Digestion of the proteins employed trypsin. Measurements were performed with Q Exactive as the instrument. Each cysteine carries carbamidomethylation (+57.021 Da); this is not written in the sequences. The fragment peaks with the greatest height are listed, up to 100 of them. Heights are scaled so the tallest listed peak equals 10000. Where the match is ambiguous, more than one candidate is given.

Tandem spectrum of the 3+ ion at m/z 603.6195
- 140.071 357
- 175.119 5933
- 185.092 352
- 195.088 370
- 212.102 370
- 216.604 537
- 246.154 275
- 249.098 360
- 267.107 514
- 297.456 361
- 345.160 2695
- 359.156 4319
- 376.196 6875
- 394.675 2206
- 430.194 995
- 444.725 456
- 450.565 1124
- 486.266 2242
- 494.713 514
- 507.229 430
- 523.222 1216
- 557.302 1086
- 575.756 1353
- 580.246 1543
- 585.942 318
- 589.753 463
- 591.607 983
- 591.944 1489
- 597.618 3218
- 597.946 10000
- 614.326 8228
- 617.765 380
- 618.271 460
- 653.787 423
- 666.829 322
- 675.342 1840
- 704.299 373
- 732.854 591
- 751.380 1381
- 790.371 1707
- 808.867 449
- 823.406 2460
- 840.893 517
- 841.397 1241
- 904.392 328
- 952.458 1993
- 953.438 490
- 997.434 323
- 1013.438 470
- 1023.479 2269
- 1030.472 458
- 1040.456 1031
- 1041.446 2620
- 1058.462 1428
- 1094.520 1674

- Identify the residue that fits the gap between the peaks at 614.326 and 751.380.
  A gap of 137.054 fits histidine (H), residue mass 137.059.

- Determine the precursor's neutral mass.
  1807.837 Da, which is the difference m/z − 1.00728 multiplied by 3.

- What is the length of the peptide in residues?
  Its length is 16 residues.

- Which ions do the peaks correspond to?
    175.119 y(1)
  486.266 y(4)
  557.302 y(5)
  614.326 y(6)
  751.380 y(7)
  376.196 y(7)(2+)
  444.725 y(8)(2+)
  675.342 y(12)(2+)
  732.854 y(13)(2+)
  790.371 y(14)(2+)
  840.893 y(15)(2+)
  1058.462 b(9)
  666.829 y(12)-NH3(2+)
  212.102 b(2)-H2O
  1040.456 b(9)-H2O
  1041.446 b(9)-NH3
  589.753 b(10)-NH3(2+)
  617.765 b(11)-H2O(2+)
  808.867 b(15)-H2O(2+)
  1030.472 a(9)
  597.618 precursor-H2O(3+)
  597.946 precursor-NH3(3+)
  195.088 int(HG)
  618.271 b(11)-H2O(2+) M+1

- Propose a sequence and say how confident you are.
  QTDDGRFTHHGAPVDR [99%]
Looks chimeric with: HEQGAGHAAEGYAQATGR (3+, m/z 604.28): b(2) 267.107, b(5) 523.222, b(6) 580.246, y(8) 823.406, y(10) 1023.479, y(11) 1094.520